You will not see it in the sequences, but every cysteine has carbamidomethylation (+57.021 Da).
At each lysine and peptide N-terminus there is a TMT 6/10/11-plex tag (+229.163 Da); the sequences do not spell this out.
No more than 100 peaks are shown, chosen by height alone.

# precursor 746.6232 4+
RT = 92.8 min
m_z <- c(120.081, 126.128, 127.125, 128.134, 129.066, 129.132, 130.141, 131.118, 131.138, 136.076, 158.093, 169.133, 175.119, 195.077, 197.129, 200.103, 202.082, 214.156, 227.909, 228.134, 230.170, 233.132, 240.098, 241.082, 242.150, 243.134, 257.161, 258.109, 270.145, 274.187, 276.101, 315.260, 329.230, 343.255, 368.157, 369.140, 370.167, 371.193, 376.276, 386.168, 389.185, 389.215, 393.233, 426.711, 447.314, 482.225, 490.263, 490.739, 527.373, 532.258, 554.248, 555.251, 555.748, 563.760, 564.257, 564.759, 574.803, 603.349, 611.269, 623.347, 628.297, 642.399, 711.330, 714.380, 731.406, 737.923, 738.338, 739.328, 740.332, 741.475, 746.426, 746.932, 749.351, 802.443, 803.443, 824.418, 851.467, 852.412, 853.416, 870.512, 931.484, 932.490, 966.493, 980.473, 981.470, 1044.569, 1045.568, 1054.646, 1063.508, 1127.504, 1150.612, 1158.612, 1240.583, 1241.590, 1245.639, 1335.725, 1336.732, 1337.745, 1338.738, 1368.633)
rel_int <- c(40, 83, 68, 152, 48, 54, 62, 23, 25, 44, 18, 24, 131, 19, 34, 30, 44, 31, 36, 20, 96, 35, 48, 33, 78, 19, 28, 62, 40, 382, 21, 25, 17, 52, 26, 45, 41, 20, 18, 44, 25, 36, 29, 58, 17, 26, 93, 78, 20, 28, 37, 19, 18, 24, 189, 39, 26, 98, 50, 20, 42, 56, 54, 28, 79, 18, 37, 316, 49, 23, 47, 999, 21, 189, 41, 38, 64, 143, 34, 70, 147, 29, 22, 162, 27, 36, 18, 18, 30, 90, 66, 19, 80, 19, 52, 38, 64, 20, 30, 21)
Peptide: YCGQ(+0.98)LQM(+15.99)IQEQISNLEAQITDVR
Reliability: 0.35
Other possibilities: none close
Measured neutral mass: 2982.464 Da
Annotated peaks:
reporter 126.128
reporter 127.125
reporter 128.134
reporter 129.132
reporter 130.141
reporter 131.138
imm(Y) 136.076
y1-NH3 158.093
y1 175.119
internal-AQ 200.103
internal-SN 202.082
internal-LQ-CO 214.156
internal-NL 228.134
intact tag 230.170
internal-QE-H2O 240.098
internal-LQ 242.150
internal-Q(+0.98)L 243.134
y2-NH3 257.161
internal-QE 258.109
y2 274.187
internal-QM(+15.99) 276.101
internal-QEQ-H2O 368.157
internal-Q(+0.98)LQ 371.193
internal-QEQ 386.168
internal-LQM(+15.99) 389.185
y3 389.215
b1 393.233
y4 490.263
y5 603.349
a4 711.330
y6-NH3 714.380
y6 731.406
b4 739.328
b4 iso1 740.332
y7 802.443
y7 iso1 803.443
a5 824.418
b5 852.412
b5 iso1 853.416
y8 931.484
y8 iso1 932.490
b6 980.473
b6 iso1 981.470
y9 1044.569
y9 iso1 1045.568
b7-CH4SO 1063.508
b7 1127.504
y10 1158.612
b8 1240.583
b8 iso1 1241.590
y11 1245.639
b9 1368.633

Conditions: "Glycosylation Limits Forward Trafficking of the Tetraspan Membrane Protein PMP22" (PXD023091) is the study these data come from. The sample was sourced from Homo sapiens. Recorded for this sample: strain: HEK293; material: cell lysate; treatment: anti-myc co-immunoprecipitation (PMP22 bait); extract: anti-myc immunoprecipitate; method: TMT 6-plex, MudPIT LC-MS/MS. Digestion enzyme: trypsin. Which fragmentation method? HCD.